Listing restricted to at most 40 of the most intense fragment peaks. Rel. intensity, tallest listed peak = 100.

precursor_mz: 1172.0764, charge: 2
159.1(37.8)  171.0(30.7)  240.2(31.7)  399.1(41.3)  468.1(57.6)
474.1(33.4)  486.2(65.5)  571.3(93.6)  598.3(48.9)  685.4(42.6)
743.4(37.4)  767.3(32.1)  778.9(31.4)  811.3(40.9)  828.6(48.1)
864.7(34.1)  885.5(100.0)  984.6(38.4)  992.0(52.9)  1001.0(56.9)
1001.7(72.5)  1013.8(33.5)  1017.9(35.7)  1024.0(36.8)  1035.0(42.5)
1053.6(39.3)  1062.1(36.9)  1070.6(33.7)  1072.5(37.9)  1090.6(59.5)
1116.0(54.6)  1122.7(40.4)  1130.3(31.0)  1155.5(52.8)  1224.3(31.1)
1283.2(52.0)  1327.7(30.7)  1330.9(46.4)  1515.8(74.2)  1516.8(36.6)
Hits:
  GVWPDWSPTTTMVSLNPGIER (90%)
Share of listed intensity explained: 26% | Bond coverage: 6 of 20 | Order not shown by the fragments: G1-W3, P4-S7, P8-M12, S14-L15, P17-R21
Fragment matches:
159.1(37.8) [imm W]  171.0(30.7) [unassigned]  240.2(31.7) [unassigned]  399.1(41.3) [unassigned]  468.1(57.6) [unassigned]
474.1(33.4) [unassigned]  486.2(65.5) [unassigned]  571.3(93.6) [y5]  598.3(48.9) [unassigned]  685.4(42.6) [y6]
743.4(37.4) [unassigned]  767.3(32.1) [unassigned]  778.9(31.4) [unassigned]  811.3(40.9) [unassigned]  828.6(48.1) [unassigned]
864.7(34.1) [unassigned]  885.5(100.0) [y8]  984.6(38.4) [y9]  992.0(52.9) [unassigned]  1001.0(56.9) [y18 2+]
1001.7(72.5) [unassigned]  1013.8(33.5) [unassigned]  1017.9(35.7) [unassigned]  1024.0(36.8) [unassigned]  1035.0(42.5) [unassigned]
1053.6(39.3) [unassigned]  1062.1(36.9) [unassigned]  1070.6(33.7) [unassigned]  1072.5(37.9) [unassigned]  1090.6(59.5) [unassigned]
1116.0(54.6) [unassigned]  1122.7(40.4) [unassigned]  1130.3(31.0) [unassigned]  1155.5(52.8) [unassigned]  1224.3(31.1) [unassigned]
1283.2(52.0) [unassigned]  1327.7(30.7) [unassigned]  1330.9(46.4) [unassigned]  1515.8(74.2) [y14]  1516.8(36.6) [y14 M+1]

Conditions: Source organism: Methylorubrum extorquens PA1. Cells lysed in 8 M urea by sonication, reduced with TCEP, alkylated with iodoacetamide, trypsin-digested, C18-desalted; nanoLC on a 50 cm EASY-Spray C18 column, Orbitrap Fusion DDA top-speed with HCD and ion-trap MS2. The sample: strain: PA1; material: bacterial cells. Cleavage enzyme: trypsin. The spectra come from Orbitrap Fusion, and fragmentation was by HCD. Low-resolution MS/MS; allow 0.5 m/z on fragment masses.